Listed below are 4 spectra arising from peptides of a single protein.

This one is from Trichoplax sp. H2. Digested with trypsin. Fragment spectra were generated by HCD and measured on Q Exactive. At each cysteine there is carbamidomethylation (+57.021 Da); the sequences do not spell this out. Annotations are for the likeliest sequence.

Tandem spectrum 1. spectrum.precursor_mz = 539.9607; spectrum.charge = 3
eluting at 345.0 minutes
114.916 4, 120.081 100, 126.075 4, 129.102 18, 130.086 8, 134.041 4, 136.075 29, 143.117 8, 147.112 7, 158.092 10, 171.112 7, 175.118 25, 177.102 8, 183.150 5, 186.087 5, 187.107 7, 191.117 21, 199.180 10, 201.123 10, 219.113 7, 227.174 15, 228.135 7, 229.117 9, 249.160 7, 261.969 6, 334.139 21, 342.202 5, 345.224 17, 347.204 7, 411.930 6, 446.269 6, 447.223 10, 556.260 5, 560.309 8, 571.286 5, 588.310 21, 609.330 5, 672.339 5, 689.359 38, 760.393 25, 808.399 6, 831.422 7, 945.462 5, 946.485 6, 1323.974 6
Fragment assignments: 175.118 = y1 +R, 345.224 = y3 +GL, 588.310 = y5 +NE, 689.359 = y6 +T, 760.393 = y7 +A, 831.422 = y8 +A, 219.113 = b2 +FA, 334.139 = b3 +D, 447.223 = b4 +L, 560.309 = b5 +L, 158.092 = y1-NH3, 571.286 = y5-NH3, 191.117 = a2, 143.117 = GL-CO internal, 171.112 = GL internal, 186.087 = NA internal, 199.180 = LL-CO internal, 201.123 = DL-CO internal, 227.174 = LL internal, 228.135 = IN internal, 229.117 = DL internal, 342.202 = DLL internal, 120.081 = immonium F
Best hit: FADLLINAATNEGLR (prob. 0.99)

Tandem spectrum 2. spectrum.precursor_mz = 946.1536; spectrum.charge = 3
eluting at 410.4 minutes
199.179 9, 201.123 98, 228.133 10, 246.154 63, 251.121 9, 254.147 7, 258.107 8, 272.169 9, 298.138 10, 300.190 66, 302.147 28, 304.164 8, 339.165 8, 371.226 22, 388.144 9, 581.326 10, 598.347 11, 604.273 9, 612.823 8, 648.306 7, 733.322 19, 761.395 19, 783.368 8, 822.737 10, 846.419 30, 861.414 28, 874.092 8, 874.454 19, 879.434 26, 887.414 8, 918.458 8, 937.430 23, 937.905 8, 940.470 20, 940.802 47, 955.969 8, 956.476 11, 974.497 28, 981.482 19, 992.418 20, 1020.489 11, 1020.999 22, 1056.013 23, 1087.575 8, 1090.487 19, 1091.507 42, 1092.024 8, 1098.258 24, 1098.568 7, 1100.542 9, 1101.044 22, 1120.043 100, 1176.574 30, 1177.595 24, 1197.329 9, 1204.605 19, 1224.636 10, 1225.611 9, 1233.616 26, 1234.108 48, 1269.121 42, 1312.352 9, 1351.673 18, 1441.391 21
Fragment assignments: 604.273 = y4, 733.322 = y5 +E, 861.414 = y6 +K, 974.497 = y7 +L, 1087.575 = y8 +L, 1224.636 = y9 +H, 612.823 = y9++, 955.969 = y14++, 1020.489 = y15++ +E, 1056.013 = y16++ +A, 1120.043 = y18++ +GA, 1176.574 = y19++ +L, 1233.616 = y20++ +N, 1269.121 = y21++ +A, 846.419 = y21+++, 879.434 = y22+++ +V, 201.123 = b2 +SL, 300.190 = b3 +V, 371.226 = b4 +A, 598.347 = b6 +NL, 956.476 = y7-H2O, 581.326 = b6-NH3, 940.470 = p-NH3+++, 228.133 = NL internal, 940.802 = p-NH3+++ M+1, 1020.999 = y15++ M+1, 1234.108 = y20++ M+1
Best hit: SLVANLGAAEHYKEEHLLKEENWR (prob. 0.99)

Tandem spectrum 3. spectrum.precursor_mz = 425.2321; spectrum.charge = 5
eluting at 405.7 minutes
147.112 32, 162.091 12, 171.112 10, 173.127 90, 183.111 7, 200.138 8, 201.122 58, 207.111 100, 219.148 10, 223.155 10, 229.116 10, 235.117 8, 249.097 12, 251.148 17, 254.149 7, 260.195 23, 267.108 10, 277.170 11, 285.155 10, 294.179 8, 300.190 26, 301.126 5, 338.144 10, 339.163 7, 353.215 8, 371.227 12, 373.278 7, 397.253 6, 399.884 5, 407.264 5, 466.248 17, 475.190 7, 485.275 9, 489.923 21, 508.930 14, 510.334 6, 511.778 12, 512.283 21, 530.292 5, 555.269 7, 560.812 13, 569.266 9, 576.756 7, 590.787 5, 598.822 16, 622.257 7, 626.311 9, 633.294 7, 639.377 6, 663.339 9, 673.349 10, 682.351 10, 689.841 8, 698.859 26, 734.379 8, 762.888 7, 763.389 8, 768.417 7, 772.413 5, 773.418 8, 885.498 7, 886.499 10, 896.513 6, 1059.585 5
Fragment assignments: 147.112 = y1 +K, 260.195 = y2 +L, 373.278 = y3 +L, 510.334 = y4 +H, 639.377 = y5 +E, 768.417 = y6 +E, 896.513 = y7 +K, 1059.585 = y8 +Y, 530.292 = y8++, 598.822 = y9++ +H, 663.339 = y10++ +E, 698.859 = y11++ +A, 466.248 = y11+++, 734.379 = y12++ +A, 489.923 = y12+++, 762.888 = y13++ +G, 508.930 = y13+++, 201.122 = b2 +SL, 300.190 = b3 +V, 371.227 = b4 +A, 485.275 = b5 +N, 183.111 = b2-H2O, 353.215 = b4-H2O, 173.127 = a2, 171.112 = VA internal, 223.155 = HL-CO internal, 249.097 = EH-H2O internal, 251.148 = HL internal, 267.108 = EH internal, 285.155 = VAN internal, 301.126 = HY internal, 338.144 = AEH internal, 763.389 = y13++ M+1
Best hit: SLVANLGAAEHYKEEHLLK (prob. 0.99)

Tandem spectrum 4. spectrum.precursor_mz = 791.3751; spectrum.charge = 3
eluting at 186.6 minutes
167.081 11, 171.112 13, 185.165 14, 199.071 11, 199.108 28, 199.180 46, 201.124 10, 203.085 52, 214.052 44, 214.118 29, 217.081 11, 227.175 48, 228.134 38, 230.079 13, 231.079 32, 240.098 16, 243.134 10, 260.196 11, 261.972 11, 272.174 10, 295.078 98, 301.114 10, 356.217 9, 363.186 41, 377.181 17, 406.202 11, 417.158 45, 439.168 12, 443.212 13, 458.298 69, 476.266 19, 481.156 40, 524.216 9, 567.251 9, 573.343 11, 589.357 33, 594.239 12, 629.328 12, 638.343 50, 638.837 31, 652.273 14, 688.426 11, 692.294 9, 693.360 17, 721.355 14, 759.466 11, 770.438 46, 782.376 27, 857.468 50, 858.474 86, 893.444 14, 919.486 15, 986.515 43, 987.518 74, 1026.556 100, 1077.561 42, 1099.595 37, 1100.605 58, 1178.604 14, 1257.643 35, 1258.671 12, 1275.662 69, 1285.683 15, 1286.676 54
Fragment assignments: 363.186 = y3 +TDK, 476.266 = y4 +L, 589.357 = y5 +L, 688.426 = y6 +V, 759.466 = y7 +A, 919.486 = y8 +C, 1077.561 = y10 +GT, 1178.604 = y11 +T, 1275.662 = y12 +P, 638.343 = y12++, 214.118 = b2 +VN, 377.181 = b3 +Y, 524.216 = b4 +M[+15.9949], 652.273 = b5 +Q, 1257.643 = y12-H2O, 629.328 = y12-H2O++, 693.360 = y13-H2O++
Best hit: VNYM[+15.9949]QTSEQPTGTCAVLLTDK (prob. 0.99)
Likely interfering peptide: M[+15.9949]M[+15.9949]WLESPTNPTLK, 2+, precursor 790.38. Ions: 260.196 = y2, 295.078 = b2, 458.298 = y4, 481.156 = b3, 594.239 = b4, 770.438 = y7, 857.468 = y8, 986.515 = y9, 1099.595 = y10, 1285.683 = y11

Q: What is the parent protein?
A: Adenosine kinase (TRIADDRAFT_50549, B3S1W1, Trichoplax adhaerens).

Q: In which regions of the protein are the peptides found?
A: FADLLINAATNEGLR (96-110), VNYMQTSEQPTGTCAVLLTDK (111-131), SLVANLGAAEHYKEEHLLK (134-152), SLVANLGAAEHYKEEHLLKEENWR (134-157).

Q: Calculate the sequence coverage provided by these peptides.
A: The protein has 345 residues and they cover 60 of them (17%).